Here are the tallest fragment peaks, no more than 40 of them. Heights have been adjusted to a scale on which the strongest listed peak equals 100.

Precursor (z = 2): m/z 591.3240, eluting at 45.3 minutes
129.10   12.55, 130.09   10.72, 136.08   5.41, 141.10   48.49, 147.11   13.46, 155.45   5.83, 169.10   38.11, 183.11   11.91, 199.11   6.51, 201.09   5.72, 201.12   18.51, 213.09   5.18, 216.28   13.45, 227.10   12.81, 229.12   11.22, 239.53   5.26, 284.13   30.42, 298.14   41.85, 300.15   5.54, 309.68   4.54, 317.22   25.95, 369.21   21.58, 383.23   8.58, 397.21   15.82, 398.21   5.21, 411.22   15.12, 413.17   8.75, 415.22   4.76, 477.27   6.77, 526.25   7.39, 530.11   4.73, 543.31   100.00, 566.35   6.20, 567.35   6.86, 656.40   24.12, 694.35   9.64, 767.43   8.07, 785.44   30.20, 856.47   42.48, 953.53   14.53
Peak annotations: 543.31 = y5, 141.10 = internal PA-CO, 856.47 = y8, 298.14 = internal PAE, 169.10 = internal PA, 284.13 = internal DPA, 785.44 = y7, 317.22 = y3, 656.40 = y6, 369.21 = a4, 201.12 = a2, 397.21 = b4, 411.22 = internal PAEL, 953.53 = y9, 147.11 = y1, 227.10 = internal PE, 129.10 = y1-H2O, 229.12 = b2, 130.09 = y1-NH3, 413.17 = internal DPAE, 767.43 = y7-H2O, 526.25 = b5, 477.27 = y9^2+, 199.11 = internal PE-CO, 201.09 = internal AE, 300.15 = internal EGI, 213.09 = internal DP
Proposed sequence: IDPAELPEGIK, firm
Modified residues: none
Elemental formula: C53H88N12O18
Error: -0.4 ppm
Share of listed intensity explained: 86%
Protein match: Uncharacterized protein (ALT_4955, A0AAN4PJB8)
Residues: 46-56

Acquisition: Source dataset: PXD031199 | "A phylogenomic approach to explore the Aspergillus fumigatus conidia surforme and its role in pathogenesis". The digesting enzyme was trypsin. Data acquired on Q Exactive HF.